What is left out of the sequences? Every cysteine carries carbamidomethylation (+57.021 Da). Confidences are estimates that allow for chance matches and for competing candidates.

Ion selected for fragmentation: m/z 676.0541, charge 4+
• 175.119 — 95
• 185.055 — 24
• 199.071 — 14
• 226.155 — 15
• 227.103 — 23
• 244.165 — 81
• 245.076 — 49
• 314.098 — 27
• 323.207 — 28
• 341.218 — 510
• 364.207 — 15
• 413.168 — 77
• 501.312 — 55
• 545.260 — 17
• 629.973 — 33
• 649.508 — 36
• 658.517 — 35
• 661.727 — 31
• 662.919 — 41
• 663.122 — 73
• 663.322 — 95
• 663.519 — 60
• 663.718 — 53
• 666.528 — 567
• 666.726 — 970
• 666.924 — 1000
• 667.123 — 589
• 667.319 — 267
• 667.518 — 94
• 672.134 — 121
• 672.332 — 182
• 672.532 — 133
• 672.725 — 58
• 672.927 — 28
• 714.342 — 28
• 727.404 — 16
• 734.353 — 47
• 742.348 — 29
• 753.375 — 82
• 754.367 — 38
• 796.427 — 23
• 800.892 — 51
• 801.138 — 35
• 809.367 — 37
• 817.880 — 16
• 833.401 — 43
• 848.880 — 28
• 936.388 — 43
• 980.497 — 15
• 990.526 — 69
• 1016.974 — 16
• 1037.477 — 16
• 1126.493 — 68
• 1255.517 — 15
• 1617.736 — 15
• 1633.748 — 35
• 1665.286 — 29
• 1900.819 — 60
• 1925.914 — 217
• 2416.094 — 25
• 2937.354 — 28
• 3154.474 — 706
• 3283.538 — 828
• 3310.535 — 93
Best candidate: ESDEGEETKTEGGEDKVQPEADPPK
Probability: 60%
Alternatives: anything else (40%)
Ion assignments:
• 175.119 — 95 unknown
• 185.055 — 24 unknown
• 199.071 — 14 b2-18
• 226.155 — 15 y2-18
• 227.103 — 23 unknown
• 244.165 — 81 y2
• 245.076 — 49 unknown
• 314.098 — 27 b3-18
• 323.207 — 28 y3-18
• 341.218 — 510 y3
• 364.207 — 15 unknown
• 413.168 — 77 unknown
• 501.312 — 55 unknown
• 545.260 — 17 unknown
• 629.973 — 33 unknown
• 649.508 — 36 unknown
• 658.517 — 35 unknown
• 661.727 — 31 unknown
• 662.919 — 41 unknown
• 663.122 — 73 unknown
• 663.322 — 95 unknown
• 663.519 — 60 unknown
• 663.718 — 53 unknown
• 666.528 — 567 unknown
• 666.726 — 970 unknown
• 666.924 — 1000 unknown
• 667.123 — 589 unknown
• 667.319 — 267 unknown
• 667.518 — 94 unknown
• 672.134 — 121 unknown
• 672.332 — 182 unknown
• 672.532 — 133 unknown
• 672.725 — 58 unknown
• 672.927 — 28 unknown
• 714.342 — 28 unknown
• 727.404 — 16 unknown
• 734.353 — 47 unknown
• 742.348 — 29 unknown
• 753.375 — 82 y7
• 754.367 — 38 unknown
• 796.427 — 23 unknown
• 800.892 — 51 unknown
• 801.138 — 35 unknown
• 809.367 — 37 unknown
• 817.880 — 16 unknown
• 833.401 — 43 unknown
• 848.880 — 28 unknown
• 936.388 — 43 unknown
• 980.497 — 15 y9
• 990.526 — 69 unknown
• 1016.974 — 16 unknown
• 1037.477 — 16 unknown
• 1126.493 — 68 unknown
• 1255.517 — 15 unknown
• 1617.736 — 15 unknown
• 1633.748 — 35 unknown
• 1665.286 — 29 unknown
• 1900.819 — 60 unknown
• 1925.914 — 217 y18
• 2416.094 — 25 unknown
• 2937.354 — 28 unknown
• 3154.474 — 706 unknown
• 3283.538 — 828 unknown
• 3310.535 — 93 unknown

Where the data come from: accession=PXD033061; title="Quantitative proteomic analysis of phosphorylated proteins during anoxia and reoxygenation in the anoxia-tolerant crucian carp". The analysed material came from Carassius carassius. The protease used was trypsin. The experiment used Q Exactive as its mass spectrometer.